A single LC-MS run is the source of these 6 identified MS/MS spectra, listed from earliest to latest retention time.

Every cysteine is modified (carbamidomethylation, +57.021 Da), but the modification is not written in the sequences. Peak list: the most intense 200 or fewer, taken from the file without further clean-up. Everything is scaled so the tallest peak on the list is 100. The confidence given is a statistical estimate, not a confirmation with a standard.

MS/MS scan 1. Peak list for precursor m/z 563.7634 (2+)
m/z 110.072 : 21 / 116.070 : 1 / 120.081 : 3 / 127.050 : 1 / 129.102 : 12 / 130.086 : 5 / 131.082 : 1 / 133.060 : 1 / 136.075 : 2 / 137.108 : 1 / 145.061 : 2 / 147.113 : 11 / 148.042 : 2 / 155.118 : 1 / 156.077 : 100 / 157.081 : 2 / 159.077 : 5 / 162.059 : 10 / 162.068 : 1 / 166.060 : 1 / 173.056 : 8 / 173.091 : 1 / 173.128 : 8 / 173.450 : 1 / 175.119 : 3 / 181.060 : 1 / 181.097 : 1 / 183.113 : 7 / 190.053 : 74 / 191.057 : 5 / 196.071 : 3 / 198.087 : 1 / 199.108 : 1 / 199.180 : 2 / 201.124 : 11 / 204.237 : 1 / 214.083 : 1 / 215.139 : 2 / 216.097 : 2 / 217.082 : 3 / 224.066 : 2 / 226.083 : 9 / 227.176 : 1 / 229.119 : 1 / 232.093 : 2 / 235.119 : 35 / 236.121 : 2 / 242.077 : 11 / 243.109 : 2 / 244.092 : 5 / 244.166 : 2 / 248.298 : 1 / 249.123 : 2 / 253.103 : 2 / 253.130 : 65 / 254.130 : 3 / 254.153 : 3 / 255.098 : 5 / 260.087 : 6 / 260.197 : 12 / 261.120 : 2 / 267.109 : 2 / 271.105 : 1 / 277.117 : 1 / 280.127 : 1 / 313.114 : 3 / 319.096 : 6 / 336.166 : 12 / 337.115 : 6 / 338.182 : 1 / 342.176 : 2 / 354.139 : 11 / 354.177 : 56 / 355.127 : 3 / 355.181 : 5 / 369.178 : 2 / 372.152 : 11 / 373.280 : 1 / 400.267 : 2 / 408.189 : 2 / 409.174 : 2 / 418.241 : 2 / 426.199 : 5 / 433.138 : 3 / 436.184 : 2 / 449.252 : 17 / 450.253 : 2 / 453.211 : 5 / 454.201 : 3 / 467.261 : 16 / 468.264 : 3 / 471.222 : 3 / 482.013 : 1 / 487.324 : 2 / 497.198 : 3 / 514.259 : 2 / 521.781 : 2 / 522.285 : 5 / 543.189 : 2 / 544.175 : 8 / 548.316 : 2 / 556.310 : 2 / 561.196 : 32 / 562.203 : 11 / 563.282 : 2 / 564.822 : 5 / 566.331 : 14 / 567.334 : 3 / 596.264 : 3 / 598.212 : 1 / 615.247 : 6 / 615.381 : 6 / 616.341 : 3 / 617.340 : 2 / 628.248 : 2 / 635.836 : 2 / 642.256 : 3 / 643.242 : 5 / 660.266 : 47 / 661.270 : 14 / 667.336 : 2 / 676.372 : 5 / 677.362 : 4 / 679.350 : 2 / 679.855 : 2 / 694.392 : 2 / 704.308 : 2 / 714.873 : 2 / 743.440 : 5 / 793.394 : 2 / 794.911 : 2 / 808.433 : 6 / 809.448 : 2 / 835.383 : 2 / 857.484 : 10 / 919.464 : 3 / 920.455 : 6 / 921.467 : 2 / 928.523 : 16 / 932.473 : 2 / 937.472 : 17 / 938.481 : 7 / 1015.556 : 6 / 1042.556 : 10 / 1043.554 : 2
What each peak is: imm. H 110.07, y1 156.08, y1 13C 157.08, a1 162.06, internal TP-H2O 181.10, b1 190.05, b1 13C 191.06, internal TP 199.11, internal LT 215.14, internal EN-CO 216.10, internal EN-H2O 226.08, y2-H2O 235.12, y2-H2O 13C 236.12, internal NQ 243.11, internal EN 244.09, y2 253.13, y2 13C 254.13, b2-CH4SO 255.10, b2 319.10, y3-H2O 336.17, internal NQV 342.18, internal ENQ-H2O 354.14, y3 354.18, y3 13C 355.18, internal ENQ 372.15, b3 433.14, y4-H2O 449.25, y4-H2O 13C 450.25, y4 467.26, y4 13C 468.26, internal ENQV 471.22, b4-CH4SO 497.20, b4-H2O 543.19, b4-NH3 544.18, y5-H2O 548.32, b4 561.20, b4 13C 562.20, y5 566.33, y5 13C 567.33, b5-CH4SO 596.26, b5-H2O 642.26, b5-NH3 643.24, b5 660.27, b5 13C 661.27, y6-H2O 676.37, y6-NH3 677.36, y6 694.39, y7 808.43, y8-H2O 919.46, y8-NH3 920.46, y8-NH3 13C 921.47, y8 937.47, y8 13C 938.48
Call: (+42.01)-M(+15.99)ENQVLTPH
Match confidence: near certain
Other contenders: none
Intensity explained: 69%

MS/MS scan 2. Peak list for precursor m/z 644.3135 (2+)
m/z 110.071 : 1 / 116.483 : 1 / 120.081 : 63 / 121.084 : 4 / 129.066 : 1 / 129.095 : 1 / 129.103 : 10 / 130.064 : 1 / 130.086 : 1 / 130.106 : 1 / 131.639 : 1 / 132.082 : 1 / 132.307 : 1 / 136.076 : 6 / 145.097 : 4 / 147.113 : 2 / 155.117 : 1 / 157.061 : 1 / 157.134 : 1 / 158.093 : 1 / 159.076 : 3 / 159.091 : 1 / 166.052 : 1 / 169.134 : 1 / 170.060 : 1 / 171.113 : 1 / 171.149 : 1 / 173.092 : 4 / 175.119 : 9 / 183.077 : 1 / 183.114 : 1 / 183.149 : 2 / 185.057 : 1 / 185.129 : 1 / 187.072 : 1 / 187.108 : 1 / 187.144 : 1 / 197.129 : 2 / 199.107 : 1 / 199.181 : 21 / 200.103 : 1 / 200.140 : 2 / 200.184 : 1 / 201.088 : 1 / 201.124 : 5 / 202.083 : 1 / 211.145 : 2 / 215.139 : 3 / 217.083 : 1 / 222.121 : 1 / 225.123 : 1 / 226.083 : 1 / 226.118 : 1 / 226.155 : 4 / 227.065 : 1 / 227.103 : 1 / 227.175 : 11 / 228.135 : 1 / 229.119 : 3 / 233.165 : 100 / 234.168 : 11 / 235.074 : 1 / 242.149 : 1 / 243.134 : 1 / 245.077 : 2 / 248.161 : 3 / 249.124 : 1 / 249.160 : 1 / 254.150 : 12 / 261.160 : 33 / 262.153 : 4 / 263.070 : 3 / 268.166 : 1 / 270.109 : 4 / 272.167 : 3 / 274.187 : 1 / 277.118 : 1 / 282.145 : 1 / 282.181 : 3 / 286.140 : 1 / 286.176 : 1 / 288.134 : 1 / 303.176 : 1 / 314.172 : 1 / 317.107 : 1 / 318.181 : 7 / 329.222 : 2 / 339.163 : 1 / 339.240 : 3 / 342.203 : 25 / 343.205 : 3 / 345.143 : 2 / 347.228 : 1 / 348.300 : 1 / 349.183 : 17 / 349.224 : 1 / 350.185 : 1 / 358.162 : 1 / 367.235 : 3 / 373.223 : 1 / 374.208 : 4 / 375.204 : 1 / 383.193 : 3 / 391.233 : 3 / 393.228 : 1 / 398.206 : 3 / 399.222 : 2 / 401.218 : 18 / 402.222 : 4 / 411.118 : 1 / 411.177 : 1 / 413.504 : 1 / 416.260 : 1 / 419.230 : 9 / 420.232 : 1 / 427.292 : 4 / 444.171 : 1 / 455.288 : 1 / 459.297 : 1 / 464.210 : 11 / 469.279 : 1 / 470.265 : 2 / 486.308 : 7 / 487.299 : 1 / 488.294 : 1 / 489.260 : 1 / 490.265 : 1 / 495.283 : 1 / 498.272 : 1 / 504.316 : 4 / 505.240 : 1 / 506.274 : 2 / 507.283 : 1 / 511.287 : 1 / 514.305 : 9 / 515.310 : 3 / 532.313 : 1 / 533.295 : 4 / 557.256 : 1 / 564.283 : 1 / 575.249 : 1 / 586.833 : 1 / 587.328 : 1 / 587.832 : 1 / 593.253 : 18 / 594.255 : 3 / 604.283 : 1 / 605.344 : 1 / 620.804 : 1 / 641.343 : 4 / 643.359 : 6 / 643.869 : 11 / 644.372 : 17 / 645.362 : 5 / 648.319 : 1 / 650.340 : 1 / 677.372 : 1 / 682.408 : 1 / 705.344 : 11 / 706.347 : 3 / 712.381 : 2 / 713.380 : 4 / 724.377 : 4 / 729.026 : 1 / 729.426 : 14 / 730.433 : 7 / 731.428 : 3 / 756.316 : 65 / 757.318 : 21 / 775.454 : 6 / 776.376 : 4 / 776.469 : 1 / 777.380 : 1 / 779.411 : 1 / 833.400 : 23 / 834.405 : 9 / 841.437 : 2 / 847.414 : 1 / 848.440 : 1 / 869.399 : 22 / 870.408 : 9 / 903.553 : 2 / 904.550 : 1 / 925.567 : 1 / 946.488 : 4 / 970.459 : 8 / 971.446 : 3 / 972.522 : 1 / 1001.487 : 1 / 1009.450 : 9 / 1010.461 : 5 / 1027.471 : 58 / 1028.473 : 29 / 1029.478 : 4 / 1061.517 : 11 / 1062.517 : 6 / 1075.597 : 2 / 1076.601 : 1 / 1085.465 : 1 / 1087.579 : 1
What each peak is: imm. F 120.08, imm. F 13C 121.08, imm. Y 136.08, y1-NH3 158.09, internal GT 159.08, internal LG 171.11, y1 175.12, internal TI-CO 187.14, internal TI-H2O 197.13, internal TI 215.14, internal EN(+0.98)-CO 217.08, internal EN(+0.98)-H2O 227.07, a2 233.17, a2 13C 234.17, internal EN(+0.98) 245.08, b2 261.16, y2 262.15, b3 318.18, y3 349.18, y3 13C 350.19, a4 391.23, b4-H2O 401.22, b4-H2O 13C 402.22, b4 419.23, b4 13C 420.23, y4 464.21, a5 504.32, b5-H2O 514.31, b5-H2O 13C 515.31, b5 532.31, y5-H2O 575.25, y5 593.25, y5 13C 594.26, b6-H2O 677.37, y6 756.32, y6 13C 757.32, y7 869.40, y7 13C 870.41, b9-NH3 1009.45, b9-NH3 13C 1010.46, y9 1027.47, y9 13C 1028.47, y9 13C2 1029.48
Call: FLGTIYEN(+0.98)SSR
Match confidence: near certain
Other contenders: none
Intensity explained: 57%

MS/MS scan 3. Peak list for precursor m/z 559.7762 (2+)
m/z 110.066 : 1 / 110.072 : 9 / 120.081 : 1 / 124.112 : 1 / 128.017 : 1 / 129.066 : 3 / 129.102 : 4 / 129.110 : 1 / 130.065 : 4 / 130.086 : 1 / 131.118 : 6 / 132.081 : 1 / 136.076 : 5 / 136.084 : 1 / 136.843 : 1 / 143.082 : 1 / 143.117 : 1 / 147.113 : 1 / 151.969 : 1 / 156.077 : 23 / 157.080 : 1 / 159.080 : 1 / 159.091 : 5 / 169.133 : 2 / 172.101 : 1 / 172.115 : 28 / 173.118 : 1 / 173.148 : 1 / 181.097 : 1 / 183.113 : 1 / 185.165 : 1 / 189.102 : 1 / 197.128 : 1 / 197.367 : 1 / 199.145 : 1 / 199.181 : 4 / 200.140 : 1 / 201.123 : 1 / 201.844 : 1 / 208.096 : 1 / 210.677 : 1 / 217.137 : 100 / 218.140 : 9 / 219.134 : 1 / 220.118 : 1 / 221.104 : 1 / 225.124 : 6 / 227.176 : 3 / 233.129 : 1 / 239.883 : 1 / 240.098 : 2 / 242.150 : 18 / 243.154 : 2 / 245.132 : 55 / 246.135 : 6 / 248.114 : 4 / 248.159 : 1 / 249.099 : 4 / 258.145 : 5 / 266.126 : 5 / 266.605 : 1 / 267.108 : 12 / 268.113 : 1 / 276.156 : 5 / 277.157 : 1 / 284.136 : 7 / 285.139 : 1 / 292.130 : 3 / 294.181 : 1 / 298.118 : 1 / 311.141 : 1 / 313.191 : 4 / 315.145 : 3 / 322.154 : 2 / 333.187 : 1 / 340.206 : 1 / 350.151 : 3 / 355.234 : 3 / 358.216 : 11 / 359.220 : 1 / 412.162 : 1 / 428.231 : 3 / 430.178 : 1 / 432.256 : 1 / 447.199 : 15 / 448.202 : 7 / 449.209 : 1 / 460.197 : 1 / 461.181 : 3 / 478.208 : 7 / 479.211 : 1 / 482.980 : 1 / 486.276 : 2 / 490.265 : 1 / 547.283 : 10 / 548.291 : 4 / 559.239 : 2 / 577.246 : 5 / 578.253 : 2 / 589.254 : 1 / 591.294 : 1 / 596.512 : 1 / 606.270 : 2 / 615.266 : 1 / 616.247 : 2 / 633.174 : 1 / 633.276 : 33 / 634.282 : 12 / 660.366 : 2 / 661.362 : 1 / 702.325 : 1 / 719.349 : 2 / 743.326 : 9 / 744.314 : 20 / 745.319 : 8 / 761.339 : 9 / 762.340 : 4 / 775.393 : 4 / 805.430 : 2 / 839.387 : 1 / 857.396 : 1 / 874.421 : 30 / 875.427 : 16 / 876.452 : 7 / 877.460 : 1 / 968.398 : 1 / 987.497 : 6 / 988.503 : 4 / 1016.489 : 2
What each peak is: imm. H 110.07, imm. Y 136.08, y1 156.08, y1 13C 157.08, imm. W 159.09, internal LL-CO 199.18, a2 217.14, a2 13C 218.14, internal LL 227.18, internal LQ 242.15, internal LQ 13C 243.15, b2 245.13, b2 13C 246.14, y2-H2O 266.13, y2-NH3 267.11, y2-NH3 13C 268.11, y2 284.14, y2 13C 285.14, internal YQ 292.13, internal QW 315.15, internal WY-CO 322.15, b3-H2O 340.21, internal WY 350.15, internal LLQ 355.23, b3 358.22, b3 13C 359.22, internal LQW 428.23, y3 447.20, y3 13C 448.20, y3 13C2 449.21, internal QWY 478.21, internal QWY 13C 479.21, b4 486.28, internal LQWY 591.29, internal QWYQ 606.27, y4-H2O 615.27, y4-NH3 616.25, y4 633.28, y4 13C 634.28, y5-NH3 744.31, y5-NH3 13C 745.32, y5 761.34, y5 13C 762.34, y6-NH3 857.40, y6 874.42, y6 13C 875.43, y7 987.50, y7 13C 988.50
Call: MLLQWYQH
Match confidence: near certain
Other contenders: none
Intensity explained: 73%

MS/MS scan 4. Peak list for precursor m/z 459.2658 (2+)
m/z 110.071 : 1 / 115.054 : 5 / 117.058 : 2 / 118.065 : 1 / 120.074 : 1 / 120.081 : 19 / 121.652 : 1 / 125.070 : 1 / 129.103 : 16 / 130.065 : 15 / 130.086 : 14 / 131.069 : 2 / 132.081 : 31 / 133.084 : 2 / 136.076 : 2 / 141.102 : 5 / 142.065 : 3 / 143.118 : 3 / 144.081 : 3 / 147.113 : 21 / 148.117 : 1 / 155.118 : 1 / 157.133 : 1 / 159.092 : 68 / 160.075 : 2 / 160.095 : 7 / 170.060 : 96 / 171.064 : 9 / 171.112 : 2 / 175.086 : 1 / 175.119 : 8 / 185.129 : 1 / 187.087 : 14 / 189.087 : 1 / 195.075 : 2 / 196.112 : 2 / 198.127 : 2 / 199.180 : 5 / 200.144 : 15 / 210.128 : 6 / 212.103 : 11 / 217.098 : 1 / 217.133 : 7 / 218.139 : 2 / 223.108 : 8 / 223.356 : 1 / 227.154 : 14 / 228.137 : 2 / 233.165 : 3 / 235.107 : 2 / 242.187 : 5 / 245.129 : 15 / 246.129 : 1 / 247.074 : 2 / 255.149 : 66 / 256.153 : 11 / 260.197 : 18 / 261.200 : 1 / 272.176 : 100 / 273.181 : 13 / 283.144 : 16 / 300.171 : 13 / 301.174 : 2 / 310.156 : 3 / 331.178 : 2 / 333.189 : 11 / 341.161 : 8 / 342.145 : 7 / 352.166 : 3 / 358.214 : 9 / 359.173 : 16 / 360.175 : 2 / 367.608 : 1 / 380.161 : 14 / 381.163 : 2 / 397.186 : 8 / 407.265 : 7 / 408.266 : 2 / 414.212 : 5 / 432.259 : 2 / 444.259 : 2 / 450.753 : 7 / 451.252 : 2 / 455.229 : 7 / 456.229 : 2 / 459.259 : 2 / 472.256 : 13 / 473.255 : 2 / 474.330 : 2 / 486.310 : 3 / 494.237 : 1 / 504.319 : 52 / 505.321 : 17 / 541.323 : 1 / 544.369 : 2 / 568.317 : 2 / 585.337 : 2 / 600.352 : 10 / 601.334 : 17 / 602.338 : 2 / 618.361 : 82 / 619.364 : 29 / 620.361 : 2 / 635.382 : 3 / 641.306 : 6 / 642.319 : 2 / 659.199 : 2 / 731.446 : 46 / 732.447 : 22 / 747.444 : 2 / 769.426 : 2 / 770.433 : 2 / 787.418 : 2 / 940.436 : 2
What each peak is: imm. F 120.08, y1-H2O 129.10, y1-NH3 130.09, y1 147.11, y1 13C 148.12, imm. W 159.09, imm. W 13C 160.10, internal NP 212.10, internal PF-CO 217.13, y2-H2O 242.19, internal PF 245.13, internal PF 13C 246.13, y2 260.20, y2 13C 261.20, a2 272.18, a2 13C 273.18, b2 300.17, b2 13C 301.17, internal PFL 358.21, internal NPF 359.17, internal NPF 13C 360.18, b3-NH3 397.19, y3 407.27, y3 13C 408.27, b3 414.21, precursor-NH3²⁺ 450.75, precursor-NH3²⁺ 13C 451.25, internal INPF 472.26, y4-H2O 486.31, b4-NH3 494.24, y4 504.32, y4 13C 505.32, y5-NH3 601.33, y5-NH3 13C 602.34, y5 618.36, y5 13C 619.36, b5-NH3 641.31, y6 731.45, y6 13C 732.45
Call: WINPFLK
Match confidence: near certain
Other contenders: none
Intensity explained: 59%

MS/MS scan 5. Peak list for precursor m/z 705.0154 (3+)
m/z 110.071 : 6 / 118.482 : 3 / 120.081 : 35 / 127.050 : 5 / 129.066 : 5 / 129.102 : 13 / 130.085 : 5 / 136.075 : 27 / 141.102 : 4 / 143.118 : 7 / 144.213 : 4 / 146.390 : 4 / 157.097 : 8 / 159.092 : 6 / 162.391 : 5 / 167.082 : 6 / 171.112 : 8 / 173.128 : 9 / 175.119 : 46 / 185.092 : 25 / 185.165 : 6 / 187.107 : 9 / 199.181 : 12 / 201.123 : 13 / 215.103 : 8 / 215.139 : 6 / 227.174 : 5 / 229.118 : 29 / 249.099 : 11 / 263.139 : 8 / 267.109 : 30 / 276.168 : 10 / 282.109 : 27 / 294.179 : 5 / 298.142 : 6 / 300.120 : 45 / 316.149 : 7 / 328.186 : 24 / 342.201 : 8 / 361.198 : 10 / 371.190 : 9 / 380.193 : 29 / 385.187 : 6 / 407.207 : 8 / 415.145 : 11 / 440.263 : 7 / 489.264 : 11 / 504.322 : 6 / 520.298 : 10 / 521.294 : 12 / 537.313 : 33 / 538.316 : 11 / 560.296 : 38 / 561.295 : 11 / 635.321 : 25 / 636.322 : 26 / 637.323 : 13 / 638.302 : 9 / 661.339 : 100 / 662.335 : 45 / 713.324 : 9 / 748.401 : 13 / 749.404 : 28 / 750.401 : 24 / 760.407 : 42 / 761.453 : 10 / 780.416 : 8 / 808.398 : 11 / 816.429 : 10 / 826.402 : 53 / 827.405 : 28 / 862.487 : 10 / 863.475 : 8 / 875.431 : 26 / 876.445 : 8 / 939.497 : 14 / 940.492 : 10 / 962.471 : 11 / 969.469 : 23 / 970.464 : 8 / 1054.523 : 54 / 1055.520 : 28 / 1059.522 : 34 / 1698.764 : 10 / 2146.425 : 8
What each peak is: imm. H 110.07, imm. F 120.08, internal GL-CO 143.12, internal PS-CO 157.10, imm. W 159.09, internal PS-H2O 167.08, internal GL 171.11, internal VT-CO 173.13, y1 175.12, internal PS 185.09, internal DV-CO 187.11, internal LL-CO 199.18, internal VT 201.12, internal DV 215.10, internal LL 227.17, internal LD 229.12, b2-H2O 249.10, b2 267.11, internal DPS-H2O 282.11, internal DVT-H2O 298.14, internal DPS 300.12, internal DVT 316.15, internal LLD 342.20, y2 361.20, b3 380.19, internal DPSD 415.15, y3 489.26, y4 560.30, y4 13C 561.30, y11-H2O²⁺ 635.32, b5-H2O 638.30, y5 661.34, b6 713.32, y6 760.41, b7-H2O 808.40, b7 826.40, b7 13C 827.41, y7 875.43, b8 939.50, b8 13C 940.49, y8 962.47, b9 1054.52, b9 13C 1055.52, y9 1059.52
Call: EHIFEGLLDPSDVTAQWR
Match confidence: near certain
Other contenders: none
Intensity explained: 66%

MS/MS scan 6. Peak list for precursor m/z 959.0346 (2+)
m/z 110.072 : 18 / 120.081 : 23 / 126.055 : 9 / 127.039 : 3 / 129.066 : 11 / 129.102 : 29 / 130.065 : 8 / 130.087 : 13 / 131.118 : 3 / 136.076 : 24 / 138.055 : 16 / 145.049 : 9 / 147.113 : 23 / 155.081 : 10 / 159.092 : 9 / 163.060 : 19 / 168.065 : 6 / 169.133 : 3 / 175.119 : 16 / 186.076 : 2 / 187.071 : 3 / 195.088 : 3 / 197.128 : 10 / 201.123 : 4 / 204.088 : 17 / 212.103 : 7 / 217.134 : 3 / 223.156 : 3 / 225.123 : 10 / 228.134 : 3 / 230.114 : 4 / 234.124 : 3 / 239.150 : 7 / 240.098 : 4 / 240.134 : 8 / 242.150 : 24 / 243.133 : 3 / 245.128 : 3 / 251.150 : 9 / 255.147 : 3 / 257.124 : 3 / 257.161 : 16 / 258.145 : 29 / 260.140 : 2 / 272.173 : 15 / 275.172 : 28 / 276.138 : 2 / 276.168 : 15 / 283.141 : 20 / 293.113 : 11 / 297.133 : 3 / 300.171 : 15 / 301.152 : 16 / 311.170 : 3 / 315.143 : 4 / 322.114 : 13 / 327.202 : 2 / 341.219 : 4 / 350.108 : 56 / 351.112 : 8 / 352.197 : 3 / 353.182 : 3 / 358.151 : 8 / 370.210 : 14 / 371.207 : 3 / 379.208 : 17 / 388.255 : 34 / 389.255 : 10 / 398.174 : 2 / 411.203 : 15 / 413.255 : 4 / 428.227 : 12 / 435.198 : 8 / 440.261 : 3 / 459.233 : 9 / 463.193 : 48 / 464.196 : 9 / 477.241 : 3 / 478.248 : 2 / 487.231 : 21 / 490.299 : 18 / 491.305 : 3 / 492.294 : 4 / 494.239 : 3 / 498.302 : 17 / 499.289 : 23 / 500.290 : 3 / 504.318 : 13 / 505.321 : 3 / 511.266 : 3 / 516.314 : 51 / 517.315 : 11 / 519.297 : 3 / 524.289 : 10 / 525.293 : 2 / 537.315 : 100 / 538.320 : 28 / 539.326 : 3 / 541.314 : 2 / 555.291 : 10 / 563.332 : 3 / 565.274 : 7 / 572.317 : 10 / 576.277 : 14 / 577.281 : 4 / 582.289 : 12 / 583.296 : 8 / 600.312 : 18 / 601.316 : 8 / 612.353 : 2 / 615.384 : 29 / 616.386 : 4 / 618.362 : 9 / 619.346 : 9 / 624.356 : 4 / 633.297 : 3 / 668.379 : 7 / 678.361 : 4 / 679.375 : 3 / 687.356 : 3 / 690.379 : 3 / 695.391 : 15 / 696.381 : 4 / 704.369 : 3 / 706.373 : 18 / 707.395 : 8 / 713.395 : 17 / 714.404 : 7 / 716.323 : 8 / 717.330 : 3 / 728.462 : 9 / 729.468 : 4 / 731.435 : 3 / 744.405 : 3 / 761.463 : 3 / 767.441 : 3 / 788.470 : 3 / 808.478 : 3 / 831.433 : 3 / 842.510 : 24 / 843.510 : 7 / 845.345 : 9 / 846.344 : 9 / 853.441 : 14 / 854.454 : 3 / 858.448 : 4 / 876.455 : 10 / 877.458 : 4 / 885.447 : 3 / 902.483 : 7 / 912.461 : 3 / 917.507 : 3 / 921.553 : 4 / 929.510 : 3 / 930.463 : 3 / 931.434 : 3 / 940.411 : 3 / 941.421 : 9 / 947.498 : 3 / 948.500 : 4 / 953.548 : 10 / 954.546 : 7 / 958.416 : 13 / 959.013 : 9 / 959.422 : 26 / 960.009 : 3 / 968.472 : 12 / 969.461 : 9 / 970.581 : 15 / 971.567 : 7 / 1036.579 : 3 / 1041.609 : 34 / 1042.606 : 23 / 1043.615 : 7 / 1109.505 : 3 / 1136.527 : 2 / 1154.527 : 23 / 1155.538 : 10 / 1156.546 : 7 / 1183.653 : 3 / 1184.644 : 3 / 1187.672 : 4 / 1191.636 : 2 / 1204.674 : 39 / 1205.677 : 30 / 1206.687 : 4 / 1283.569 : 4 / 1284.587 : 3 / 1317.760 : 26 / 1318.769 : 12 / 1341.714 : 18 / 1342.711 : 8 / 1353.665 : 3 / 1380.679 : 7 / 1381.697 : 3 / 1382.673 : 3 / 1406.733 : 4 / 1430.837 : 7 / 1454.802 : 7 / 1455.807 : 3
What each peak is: y1-H2O 129.10, y1-NH3 130.09, imm. Y 136.08, y1 147.11, b2-H2O 155.08, imm. W 159.09, y2-H2O 257.16, y2-NH3 258.15, y2 275.17, b3-H2O 283.14, b3 301.15, internal NLV 327.20, internal LVQ 341.22, internal QIQ 370.21, y3 388.26, y3 13C 389.26, internal WLL 413.26, internal QWL 428.23, a4 459.23, b4 487.23, y4-H2O 498.30, y4-NH3 499.29, y4-NH3 13C 500.29, y4 516.31, y4 13C 517.32, internal QWLL 541.31, a5 572.32, b5 600.31, b5 13C 601.32, y5 615.38, y5 13C 616.39, b6-H2O 695.39, b6-NH3 696.38, b6 713.40, b6 13C 714.40, y6 728.46, y6 13C 729.47, y7 842.51, y7 13C 843.51, b7-H2O 858.45, b7 876.46, b7 13C 877.46, b8-NH3 930.46, b8 947.50, b8 13C 948.50, y8-NH3 953.55, y8-NH3 13C 954.55, y8 970.58, y9 1041.61, y9 13C 1042.61, y9 13C2 1043.62, y10 1204.67, y10 13C 1205.68, y10 13C2 1206.69, y11 1317.76, y11 13C 1318.77, y12 1430.84
Call: ATQWLLYAQNLVQIQK
Match confidence: near certain
Other contenders: none
Intensity explained: 41%

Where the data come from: Biological source: Homo sapiens. Fragment ions were generated by HCD.